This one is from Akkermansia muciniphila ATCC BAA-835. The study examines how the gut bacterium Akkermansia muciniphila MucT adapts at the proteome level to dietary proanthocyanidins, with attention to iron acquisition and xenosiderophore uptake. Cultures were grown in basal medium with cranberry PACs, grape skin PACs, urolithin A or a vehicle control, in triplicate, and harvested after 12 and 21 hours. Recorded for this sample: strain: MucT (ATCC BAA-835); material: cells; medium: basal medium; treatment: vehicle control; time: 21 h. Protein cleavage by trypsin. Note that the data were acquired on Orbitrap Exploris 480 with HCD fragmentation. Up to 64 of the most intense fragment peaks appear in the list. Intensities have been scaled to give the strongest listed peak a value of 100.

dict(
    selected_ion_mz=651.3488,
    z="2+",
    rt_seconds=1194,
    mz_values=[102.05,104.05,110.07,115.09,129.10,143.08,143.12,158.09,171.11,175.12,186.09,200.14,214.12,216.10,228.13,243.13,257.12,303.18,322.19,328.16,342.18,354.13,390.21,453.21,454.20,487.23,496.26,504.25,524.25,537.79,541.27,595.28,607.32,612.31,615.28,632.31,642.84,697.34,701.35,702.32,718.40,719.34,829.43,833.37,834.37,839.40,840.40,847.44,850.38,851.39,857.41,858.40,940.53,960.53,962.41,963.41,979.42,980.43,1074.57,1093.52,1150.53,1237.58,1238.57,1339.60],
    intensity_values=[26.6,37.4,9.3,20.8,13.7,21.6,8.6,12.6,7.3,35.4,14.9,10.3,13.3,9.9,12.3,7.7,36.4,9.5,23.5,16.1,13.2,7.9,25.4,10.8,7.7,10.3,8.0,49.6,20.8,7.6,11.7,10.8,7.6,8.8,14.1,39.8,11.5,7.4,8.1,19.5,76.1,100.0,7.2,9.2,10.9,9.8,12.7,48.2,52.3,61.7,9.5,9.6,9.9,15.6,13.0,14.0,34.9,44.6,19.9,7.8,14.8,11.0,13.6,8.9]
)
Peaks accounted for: 175.12 [y1]; 718.40 [y6]; 847.44 [y7]; 960.53 [y8]; 1074.57 [y9]; 537.79 [y9^2]; 228.13 [b3]; 342.18 [b4]; 158.09 [y1-NH3]; 829.43 [y7-H2O]; 607.32 [y11-NH3^2]; 200.14 [a3]; 642.84 [parent-NH3^2]; 102.05 [Imm-E]
Matches:
1. AGVNIEPFNGKR | 90%
Mass error: -4.4 ppm | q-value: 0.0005 | Source protein: Cardiolipin synthase (Amuc_2033, B2UP72) | Position in protein: 199-210 | Observed mass: 1300.683 Da | Order not shown by the fragments: A1-V3, P7-K11
Likely co-fragmented peptide: AANAGGVATSGLEMSQNSQR/3 at m/z 650.31, with 143.08 [b2]; 257.12 [b3]; 303.18 [y2]; 328.16 [b4]; 390.21 [y3]; 504.25 [y4]; 541.27 [b7]; 612.31 [b8]; 632.31 [y5]; 719.34 [y6]; 850.38 [y7]; 857.41 [b11]; 979.42 [y8]